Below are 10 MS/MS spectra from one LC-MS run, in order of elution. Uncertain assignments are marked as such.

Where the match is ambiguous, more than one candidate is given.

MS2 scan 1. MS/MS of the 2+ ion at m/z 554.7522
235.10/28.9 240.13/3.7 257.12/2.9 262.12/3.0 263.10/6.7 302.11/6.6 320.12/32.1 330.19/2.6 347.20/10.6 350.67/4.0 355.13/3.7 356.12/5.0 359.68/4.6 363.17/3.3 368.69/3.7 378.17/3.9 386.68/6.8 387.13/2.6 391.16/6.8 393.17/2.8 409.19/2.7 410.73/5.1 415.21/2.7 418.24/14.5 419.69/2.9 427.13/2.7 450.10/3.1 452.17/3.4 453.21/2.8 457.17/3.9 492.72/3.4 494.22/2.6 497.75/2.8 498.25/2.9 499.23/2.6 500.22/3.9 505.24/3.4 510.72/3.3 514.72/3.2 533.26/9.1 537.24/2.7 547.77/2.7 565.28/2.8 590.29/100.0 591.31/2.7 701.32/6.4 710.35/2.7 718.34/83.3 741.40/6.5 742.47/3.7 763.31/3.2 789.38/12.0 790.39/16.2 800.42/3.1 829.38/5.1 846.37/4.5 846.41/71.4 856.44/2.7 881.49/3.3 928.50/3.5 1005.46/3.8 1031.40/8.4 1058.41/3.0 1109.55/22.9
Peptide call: DFGAQGDAATR 99%
Matched intensity: 66% | Bond coverage: 6 of 10 | Protein: Methylmalonyl-CoA mutase beta subunit (CCNA_02458, A0A0H3C946) | Protein positions: 7-17
Peak labels: a2 at 235.10, b2 at 263.10, b3-H2O at 302.11, b3 at 320.12, y7-H2O++ at 350.67, y7++ at 359.68, y8-NH3++ at 386.68, b4 at 391.16, y4 at 418.24, y5 at 533.26, y6 at 590.29, y7-NH3 at 701.32, y7 at 718.34, y8 at 789.38, y9-NH3 at 829.38, y9 at 846.41

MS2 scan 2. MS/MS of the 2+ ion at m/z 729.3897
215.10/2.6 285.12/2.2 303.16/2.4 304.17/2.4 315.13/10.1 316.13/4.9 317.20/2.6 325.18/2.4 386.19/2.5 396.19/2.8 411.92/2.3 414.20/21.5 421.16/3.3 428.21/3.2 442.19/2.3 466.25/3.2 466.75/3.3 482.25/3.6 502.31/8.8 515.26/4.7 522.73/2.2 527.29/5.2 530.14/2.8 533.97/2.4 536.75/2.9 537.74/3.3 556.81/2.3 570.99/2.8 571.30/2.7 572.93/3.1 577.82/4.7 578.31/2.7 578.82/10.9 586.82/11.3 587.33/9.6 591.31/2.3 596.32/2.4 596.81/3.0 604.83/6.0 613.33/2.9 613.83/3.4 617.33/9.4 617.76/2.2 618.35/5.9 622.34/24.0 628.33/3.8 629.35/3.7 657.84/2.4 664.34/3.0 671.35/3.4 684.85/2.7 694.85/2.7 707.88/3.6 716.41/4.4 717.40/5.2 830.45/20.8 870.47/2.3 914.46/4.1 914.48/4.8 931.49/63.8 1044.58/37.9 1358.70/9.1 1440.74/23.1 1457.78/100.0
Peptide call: VDAQITNVDK(+57.02)AAR 75%; else something else 25%
Peak labels: int. DAQ at 315.13, y3 at 317.20, b4-H2O at 396.19, b4 at 414.20, int. DAQI at 428.21, y8++ at 466.25, y4 at 502.31, b5 at 527.29, b10++ at 571.30, y10-H2O++ at 577.82, y10-NH3++ at 578.31, y10++ at 586.82, y11-H2O++ at 613.33, y11-NH3++ at 613.83, y5 at 617.33, y11++ at 622.34, b6 at 628.33, y12-NH3++ at 671.35, y6 at 716.41, y7 at 830.45, y8-NH3 at 914.48, y8 at 931.49, y9 at 1044.58, y12 at 1358.70, precursor at 1457.78

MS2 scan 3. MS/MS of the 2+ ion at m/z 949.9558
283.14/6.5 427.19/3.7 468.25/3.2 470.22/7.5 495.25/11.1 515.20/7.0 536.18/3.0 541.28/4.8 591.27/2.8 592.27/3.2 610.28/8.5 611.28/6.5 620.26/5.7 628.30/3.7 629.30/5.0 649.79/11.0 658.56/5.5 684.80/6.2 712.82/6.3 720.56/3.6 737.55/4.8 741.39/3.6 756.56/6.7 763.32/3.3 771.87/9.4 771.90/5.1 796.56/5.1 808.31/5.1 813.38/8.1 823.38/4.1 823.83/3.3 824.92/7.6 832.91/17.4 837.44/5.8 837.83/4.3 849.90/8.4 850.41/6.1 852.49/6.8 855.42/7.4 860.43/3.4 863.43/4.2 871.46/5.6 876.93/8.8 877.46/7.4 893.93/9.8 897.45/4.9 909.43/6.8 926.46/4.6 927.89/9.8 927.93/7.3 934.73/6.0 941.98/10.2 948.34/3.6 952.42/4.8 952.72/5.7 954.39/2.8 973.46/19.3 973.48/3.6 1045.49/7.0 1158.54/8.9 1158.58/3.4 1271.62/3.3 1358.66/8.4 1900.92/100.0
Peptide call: LSGPDASLNAPLRADGESE 99%
Matched intensity: 24% | Bond coverage: 10 of 18 | Protein: RNA polymerase sigma factor RpoH (rpoH, B8H3C3) | Protein positions: 179-197
Peak labels: int. NAP at 283.14, b5 at 470.22, y5 at 536.18, b7-H2O at 610.28, b7 at 628.30, b8 at 741.39, y7 at 763.32, b17++ at 832.91, y17++ at 849.90, b9 at 855.42, b10-NH3 at 909.43, b10 at 926.46, y9 at 973.46, y11 at 1158.54, y12 at 1271.62, y13 at 1358.66

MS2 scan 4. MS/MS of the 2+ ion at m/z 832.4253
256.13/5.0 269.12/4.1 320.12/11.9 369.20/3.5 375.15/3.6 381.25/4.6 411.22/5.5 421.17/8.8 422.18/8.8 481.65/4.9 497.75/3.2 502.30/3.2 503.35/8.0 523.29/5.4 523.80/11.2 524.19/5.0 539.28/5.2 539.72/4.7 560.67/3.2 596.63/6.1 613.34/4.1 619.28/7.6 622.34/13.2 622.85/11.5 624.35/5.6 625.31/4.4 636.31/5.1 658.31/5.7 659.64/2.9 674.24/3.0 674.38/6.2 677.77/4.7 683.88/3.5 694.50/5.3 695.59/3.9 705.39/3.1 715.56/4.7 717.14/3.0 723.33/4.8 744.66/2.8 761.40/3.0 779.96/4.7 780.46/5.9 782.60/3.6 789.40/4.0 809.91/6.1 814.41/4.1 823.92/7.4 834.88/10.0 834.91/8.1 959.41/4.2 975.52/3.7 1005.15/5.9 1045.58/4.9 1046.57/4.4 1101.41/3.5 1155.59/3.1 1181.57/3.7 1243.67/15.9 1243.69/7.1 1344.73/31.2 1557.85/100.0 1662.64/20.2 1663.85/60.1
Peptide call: not identified

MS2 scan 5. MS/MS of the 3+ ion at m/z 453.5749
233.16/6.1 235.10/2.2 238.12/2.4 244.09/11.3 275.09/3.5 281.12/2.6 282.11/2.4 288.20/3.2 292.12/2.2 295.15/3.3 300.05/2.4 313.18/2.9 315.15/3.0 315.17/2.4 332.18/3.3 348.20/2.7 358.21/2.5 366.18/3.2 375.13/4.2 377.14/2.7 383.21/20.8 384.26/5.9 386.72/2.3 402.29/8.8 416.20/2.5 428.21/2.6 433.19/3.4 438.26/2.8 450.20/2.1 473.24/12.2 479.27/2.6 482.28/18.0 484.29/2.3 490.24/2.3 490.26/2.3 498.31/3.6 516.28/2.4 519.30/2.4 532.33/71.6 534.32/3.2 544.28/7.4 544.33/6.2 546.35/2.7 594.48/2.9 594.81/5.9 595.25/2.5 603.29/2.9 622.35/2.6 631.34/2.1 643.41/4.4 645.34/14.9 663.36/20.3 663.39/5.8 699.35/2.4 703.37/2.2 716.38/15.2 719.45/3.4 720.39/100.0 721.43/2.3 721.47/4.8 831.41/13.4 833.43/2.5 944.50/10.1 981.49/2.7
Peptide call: VAPFIDAYVAHR 99%
Matched intensity: 27% | Bond coverage: 7 of 11 | Protein: Hydroxyacylglutathione hydrolase (CCNA_00971, A0A0H3C530) | Protein positions: 217-228
Peak labels: y2-NH3 at 295.15, int. PFI at 358.21, y3-NH3 at 366.18, y3 at 383.21, y7++ at 416.20, int. PFID at 473.24, y4 at 482.28, int. PFIDA at 544.28, y10++ at 594.81, y5 at 645.34, y6-NH3 at 699.35, y6 at 716.38, y7 at 831.41, y8 at 944.50

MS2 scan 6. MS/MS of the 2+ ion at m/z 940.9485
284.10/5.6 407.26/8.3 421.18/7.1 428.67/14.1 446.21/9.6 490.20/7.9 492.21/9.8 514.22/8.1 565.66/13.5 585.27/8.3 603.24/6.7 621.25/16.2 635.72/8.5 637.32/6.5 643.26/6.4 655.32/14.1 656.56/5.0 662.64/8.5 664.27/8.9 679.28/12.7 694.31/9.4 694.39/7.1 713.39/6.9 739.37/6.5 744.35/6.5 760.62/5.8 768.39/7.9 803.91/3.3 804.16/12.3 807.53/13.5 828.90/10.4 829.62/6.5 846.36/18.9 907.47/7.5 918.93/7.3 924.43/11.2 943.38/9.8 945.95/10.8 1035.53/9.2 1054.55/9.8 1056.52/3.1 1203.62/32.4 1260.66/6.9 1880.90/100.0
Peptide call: MTSTAEGPAPISTDDIFK 90%
Matched intensity: 43% | Bond coverage: 7 of 17 | Protein: Glutathione-dependent peroxiredoxin (CCNA_03505, A0A0H3CD91) | Protein positions: 15-32
Peak labels: y3 at 407.26, b5 at 492.21, b6-H2O at 603.24, b6 at 621.25, y5 at 637.32, b9 at 846.36, y9 at 1035.53, b11 at 1056.52, y11 at 1203.62, y12 at 1260.66, precursor at 1880.90

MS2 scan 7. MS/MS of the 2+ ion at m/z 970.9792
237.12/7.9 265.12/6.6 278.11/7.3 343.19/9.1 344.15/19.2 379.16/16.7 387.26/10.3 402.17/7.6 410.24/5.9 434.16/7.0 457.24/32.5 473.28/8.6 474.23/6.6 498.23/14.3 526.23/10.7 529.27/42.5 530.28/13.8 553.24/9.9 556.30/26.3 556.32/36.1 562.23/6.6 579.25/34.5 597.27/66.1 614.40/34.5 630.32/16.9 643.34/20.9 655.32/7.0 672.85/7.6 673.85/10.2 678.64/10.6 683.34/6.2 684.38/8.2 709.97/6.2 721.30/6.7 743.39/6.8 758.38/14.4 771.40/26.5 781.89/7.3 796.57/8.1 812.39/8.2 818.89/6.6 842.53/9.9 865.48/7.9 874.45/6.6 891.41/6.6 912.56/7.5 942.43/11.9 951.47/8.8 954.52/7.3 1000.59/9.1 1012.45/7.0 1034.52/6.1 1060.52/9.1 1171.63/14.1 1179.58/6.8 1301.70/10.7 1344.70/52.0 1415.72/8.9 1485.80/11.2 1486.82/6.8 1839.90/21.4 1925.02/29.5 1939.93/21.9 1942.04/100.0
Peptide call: TYNFAPVNYIQTPQER 99%
Matched intensity: 33% | Bond coverage: 9 of 15 | Protein: TonB-dependent receptor (CCNA_02910, A0A0H3CBS1) | Protein positions: 297-312
Peak labels: a2 at 237.12, b2 at 265.12, b3 at 379.16, a4 at 498.23, b4 at 526.23, y4 at 529.27, b5-H2O at 579.25, b5 at 597.27, y5 at 630.32, y11++ at 672.85, y6 at 758.38, y13++ at 781.89, y8 at 1034.52, y11 at 1344.70, y12 at 1415.72, y15 at 1839.90

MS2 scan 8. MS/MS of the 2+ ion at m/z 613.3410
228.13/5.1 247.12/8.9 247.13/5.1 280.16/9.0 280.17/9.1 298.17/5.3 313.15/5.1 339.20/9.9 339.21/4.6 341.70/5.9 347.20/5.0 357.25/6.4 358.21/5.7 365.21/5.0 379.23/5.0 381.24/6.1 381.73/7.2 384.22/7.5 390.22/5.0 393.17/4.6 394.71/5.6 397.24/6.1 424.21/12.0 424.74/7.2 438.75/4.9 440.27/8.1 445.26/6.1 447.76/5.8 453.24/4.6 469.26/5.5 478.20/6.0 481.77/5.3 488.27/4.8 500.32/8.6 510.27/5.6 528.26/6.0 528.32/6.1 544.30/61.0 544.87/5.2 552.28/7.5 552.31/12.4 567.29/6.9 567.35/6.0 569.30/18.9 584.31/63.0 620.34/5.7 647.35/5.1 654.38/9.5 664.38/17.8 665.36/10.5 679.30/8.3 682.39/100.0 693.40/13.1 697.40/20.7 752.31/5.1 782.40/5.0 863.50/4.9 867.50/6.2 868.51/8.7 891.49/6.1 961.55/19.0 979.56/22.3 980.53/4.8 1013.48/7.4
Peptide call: QAALGAGLPLSVE 75%; else something else 25%
Peak labels: y2 at 247.13, int. AGLP at 339.20, b4 at 384.22, int. PLSV at 397.24, b5-NH3 at 424.21, y5 at 544.30, b7-NH3 at 552.28, b7 at 569.30, b8-H2O at 664.38, b8-NH3 at 665.36, b8 at 682.39, b11-H2O at 961.55, b11 at 979.56

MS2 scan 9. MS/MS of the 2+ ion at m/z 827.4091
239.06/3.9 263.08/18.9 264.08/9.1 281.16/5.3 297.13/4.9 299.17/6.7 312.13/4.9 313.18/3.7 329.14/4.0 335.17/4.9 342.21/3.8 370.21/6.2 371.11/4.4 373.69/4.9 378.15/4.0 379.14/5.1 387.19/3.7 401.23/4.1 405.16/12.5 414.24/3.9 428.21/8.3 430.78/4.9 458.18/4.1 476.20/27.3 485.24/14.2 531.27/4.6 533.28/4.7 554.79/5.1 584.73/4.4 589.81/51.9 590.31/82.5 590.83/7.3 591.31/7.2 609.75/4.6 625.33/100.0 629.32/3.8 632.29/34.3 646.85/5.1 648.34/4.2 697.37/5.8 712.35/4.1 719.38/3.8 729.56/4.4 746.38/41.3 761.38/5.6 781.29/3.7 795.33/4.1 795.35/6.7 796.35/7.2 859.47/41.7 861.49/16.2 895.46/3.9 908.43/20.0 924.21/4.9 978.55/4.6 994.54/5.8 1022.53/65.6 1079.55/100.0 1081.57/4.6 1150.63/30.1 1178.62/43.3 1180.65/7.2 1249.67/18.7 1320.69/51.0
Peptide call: RVDDFILYGVAAADE 99%
Matched intensity: 67% | Bond coverage: 8 of 14 | Protein: 3-oxoacyl-[acyl-carrier-protein] synthase 2 (CCNA_01750, A0A0H3CA77) | Protein positions: 82-96
Peak labels: y2 at 263.08, int. GVAA at 299.17, int. AAAD at 329.14, y5 at 476.20, b9-H2O++ at 531.27, b10++ at 589.81, b11++ at 625.33, y7 at 632.29, b6 at 746.38, y8 at 795.35, b7 at 859.47, y9 at 908.43, a8 at 994.54, b8 at 1022.53, b9 at 1079.55, a10 at 1150.63, b10 at 1178.62, b11 at 1249.67, b12 at 1320.69

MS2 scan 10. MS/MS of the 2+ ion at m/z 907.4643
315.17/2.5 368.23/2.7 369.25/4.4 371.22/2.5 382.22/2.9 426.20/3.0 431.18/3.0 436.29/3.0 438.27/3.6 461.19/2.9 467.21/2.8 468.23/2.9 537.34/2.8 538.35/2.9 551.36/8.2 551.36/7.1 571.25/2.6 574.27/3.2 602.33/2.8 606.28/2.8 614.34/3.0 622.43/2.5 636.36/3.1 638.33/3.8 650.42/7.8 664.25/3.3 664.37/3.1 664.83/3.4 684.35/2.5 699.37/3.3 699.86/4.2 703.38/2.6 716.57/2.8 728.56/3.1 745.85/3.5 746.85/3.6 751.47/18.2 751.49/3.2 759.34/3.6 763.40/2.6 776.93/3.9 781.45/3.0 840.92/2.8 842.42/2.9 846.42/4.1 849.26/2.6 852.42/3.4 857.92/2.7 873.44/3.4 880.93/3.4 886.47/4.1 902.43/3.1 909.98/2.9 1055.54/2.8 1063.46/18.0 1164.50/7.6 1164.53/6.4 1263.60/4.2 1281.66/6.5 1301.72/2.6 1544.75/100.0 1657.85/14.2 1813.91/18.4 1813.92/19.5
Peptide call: GVIPALVTPFRDGEVDE 80%; else something else 20%
Peak labels: b5 at 438.27, b6 at 551.36, a7 at 622.43, b7 at 650.42, b8 at 751.47, y9 at 1063.46, y10 at 1164.53, y11 at 1263.60, y14 at 1544.75, y15 at 1657.85, precursor at 1813.92

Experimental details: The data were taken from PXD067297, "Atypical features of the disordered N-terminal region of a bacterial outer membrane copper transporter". Sample organism: Caulobacter vibrioides NA1000. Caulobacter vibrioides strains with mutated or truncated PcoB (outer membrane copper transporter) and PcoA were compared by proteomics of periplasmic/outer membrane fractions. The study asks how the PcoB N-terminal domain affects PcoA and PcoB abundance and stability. Sample details: strain: NA1000; medium: PYE. Cleavage enzyme: trypsin. Tandem mass spectra were obtained on timsTOF Pro.